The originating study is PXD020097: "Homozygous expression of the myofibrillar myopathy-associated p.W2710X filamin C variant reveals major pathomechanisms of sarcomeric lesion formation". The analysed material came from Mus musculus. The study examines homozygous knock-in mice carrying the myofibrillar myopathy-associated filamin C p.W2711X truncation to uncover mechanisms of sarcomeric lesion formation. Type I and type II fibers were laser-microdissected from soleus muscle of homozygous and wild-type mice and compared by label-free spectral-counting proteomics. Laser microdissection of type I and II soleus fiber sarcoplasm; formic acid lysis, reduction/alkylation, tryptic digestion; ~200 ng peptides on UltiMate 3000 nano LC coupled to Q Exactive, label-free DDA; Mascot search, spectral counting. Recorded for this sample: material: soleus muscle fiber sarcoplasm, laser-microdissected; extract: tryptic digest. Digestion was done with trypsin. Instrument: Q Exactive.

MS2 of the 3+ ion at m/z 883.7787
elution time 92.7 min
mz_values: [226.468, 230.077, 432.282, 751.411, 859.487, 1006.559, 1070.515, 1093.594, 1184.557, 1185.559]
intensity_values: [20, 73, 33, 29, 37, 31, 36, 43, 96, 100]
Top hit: (+57.02)-DGVLLRDDENLQMSFVDNVATLK [35%]
Peak labels:
ion	m/z
b2+	230.077
y4+	432.282
y8+	859.487
y9+	1006.559
b9+	1070.515
y10+	1093.594
b10+	1184.557
b10+ isotope	1185.559